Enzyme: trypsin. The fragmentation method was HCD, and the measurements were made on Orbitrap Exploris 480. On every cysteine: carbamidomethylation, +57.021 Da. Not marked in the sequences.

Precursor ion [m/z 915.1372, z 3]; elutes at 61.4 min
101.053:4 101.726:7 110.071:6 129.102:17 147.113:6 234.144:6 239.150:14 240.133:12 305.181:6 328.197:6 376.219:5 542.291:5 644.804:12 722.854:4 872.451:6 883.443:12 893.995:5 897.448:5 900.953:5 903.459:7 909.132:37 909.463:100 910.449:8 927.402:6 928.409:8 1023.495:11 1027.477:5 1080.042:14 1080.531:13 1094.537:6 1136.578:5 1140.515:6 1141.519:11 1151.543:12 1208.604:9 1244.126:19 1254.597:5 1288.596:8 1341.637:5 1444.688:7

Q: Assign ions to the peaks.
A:
110.071,imm. H
129.102,y1-H2O
147.113,y1
234.144,y2
239.150,b2-H2O
240.133,b2-NH3
305.181,y3
328.197,b3
376.219,y4
644.804,y13^2
722.854,y15^2
872.451,y27^3
900.953,y19^2
909.132,precursor-H2O^3
909.463,precursor-NH3^3
1023.495,y21^2
1080.042,y22^2
1136.578,y23^2
1151.543,y12
1208.604,y25^2
1244.126,y26^2
1288.596,y13
1444.688,y15

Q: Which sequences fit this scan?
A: QKAGSIINMASVVGVHGNAGQANYAASK
Posterior probability: 0.99